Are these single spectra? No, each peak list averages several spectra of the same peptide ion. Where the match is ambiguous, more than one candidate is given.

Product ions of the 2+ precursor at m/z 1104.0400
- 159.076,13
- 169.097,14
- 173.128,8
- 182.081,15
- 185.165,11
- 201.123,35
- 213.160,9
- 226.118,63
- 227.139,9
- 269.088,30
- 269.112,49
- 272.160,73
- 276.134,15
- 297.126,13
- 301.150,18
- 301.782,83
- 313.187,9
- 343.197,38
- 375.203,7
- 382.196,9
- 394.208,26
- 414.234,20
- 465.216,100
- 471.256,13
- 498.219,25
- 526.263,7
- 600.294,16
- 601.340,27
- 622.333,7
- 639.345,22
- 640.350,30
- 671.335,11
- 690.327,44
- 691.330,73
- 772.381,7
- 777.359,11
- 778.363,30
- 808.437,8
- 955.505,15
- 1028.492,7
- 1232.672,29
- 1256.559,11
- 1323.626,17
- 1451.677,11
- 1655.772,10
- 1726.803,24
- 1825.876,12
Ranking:
1. SALAQEATQQHGTQGFAVLSY - 0.99
Mods: none | Intensity explained: 33% | Bond coverage: 15 of 20 | From protein: Nickel-responsive regulator (nikR, P0A6Z6) | Position in protein: 38-58 | Order not shown by the fragments: S1-A2, H11-T13, G15-F16
Fragment annotation: 159.076 = b_2, 182.081 = y_1, 269.112 = y_2, 272.160 = b_3, 276.134 = internal GFA, 301.150 = internal ATQ, 313.187 = internal LAQ, 343.197 = b_4, 375.203 = internal GFAV, 382.196 = y_3, 471.256 = b_5, 600.294 = b_6, 671.335 = b_7, 772.381 = b_8, 1028.492 = b_10, 1323.626 = b_13, 1451.677 = b_14, 1655.772 = b_16, 1726.803 = b_17, 1825.876 = b_18

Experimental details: Source organism: Escherichia coli. How were the ions fragmented? By HCD.